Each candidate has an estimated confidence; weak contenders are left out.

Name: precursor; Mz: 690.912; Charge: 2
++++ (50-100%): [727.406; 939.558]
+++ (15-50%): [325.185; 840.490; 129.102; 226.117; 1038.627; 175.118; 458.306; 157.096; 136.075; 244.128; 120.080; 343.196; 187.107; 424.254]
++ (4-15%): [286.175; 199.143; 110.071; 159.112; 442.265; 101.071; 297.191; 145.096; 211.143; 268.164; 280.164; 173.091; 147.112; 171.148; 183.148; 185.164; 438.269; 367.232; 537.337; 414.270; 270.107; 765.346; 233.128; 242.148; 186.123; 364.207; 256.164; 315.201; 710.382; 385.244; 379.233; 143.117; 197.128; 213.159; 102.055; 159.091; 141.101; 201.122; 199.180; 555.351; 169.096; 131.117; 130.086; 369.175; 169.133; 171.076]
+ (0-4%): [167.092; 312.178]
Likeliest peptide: GVSVVVLPGDVALR [99%]
PTMs: none
Formula: C62H109N17O18
Intensity explained: 74%
Measured neutral mass: 1379.809 Da
Identified fragments: y7 = 727.406 | y9 = 939.558 | b4-H2O = 325.185 | y8 = 840.490 | a2 = 129.102 | b3-H2O = 226.117 | y10 = 1038.627 | y1 = 175.118 | y4 = 458.306 | b2 = 157.096 | b3 = 244.128 | b4 = 343.196 | VS internal = 187.107 | b5-H2O = 424.254 | VSV internal = 286.175 | VV internal = 199.143 | VS-CO internal = 159.112 | b5 = 442.265 | LP internal = 211.143 | LPG internal = 268.164 | VV-CO internal = 171.148 | LP-CO internal = 183.148 | VL-CO internal = 185.164 | VLPG internal = 367.232 | a5 = 414.270 | PGD internal = 270.107 | y7(2+) = 364.207 | a4 = 315.201 | y7-NH3 = 710.382 | VSVV internal = 385.244 | VL internal = 213.159 | VS-H2O internal = 169.096 | PGDV internal = 369.175

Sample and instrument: enzyme=trypsin. Spectra were recorded on Q Exactive HF using HCD fragmentation.